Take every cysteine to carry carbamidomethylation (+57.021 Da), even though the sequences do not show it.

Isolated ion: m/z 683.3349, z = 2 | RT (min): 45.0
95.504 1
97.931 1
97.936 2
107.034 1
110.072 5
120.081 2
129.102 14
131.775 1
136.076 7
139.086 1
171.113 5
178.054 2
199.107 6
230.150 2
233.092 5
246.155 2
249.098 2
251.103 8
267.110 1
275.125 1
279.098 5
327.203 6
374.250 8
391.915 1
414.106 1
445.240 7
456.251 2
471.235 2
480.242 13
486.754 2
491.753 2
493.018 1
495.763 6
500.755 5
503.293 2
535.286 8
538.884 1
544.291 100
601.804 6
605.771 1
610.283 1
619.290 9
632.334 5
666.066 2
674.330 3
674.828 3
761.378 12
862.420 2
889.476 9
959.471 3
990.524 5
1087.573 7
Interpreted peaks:
| m/z | ion |
|---|---|
| 374.250 | y3 |
| 503.293 | y4 |
| 632.334 | y5 |
| 761.378 | y6 |
| 889.476 | y7 |
| 445.240 | y7++ |
| 990.524 | y8 |
| 495.763 | y8++ |
| 1087.573 | y9 |
| 544.291 | y9++ |
| 601.804 | y10++ |
| 279.098 | b2 |
| 610.283 | b10++ |
| 129.102 | y1-H2O |
| 486.754 | y8-H2O++ |
| 535.286 | y9-H2O++ |
| 251.103 | a2 |
| 674.330 | prec-H2O++ |
| 674.828 | prec-NH3++ |
| 171.113 | int. PT-CO |
| 199.107 | int. PT |
| 230.150 | int. TK |
| 327.203 | int. PTK |
| 136.076 | Imm-Y |
Interpretation: YDPTKEEEARK
Match probability: 99%
Close rivals: -
Monoisotopic mass: 1364.6572 Da | Precursor mass error: -1.4 ppm | Matched intensity: 77% | Bonds covered: 9 of 10 | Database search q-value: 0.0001 | Protein match: Calponin-homology (CH) domain-containing protein (NEMVEDRAFT_v1g88915, A7RPB8) | Taxon: Nematostella vectensis | Neutral mass: 1364.655 Da

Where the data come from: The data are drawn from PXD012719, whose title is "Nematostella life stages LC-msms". The sample was taken from Nematostella vectensis. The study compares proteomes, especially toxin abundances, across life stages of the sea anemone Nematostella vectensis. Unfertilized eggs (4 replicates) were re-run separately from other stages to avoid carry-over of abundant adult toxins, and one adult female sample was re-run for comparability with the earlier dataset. The protease here was trypsin. Mass spectrometer: Q Exactive. Fragmentation method: HCD.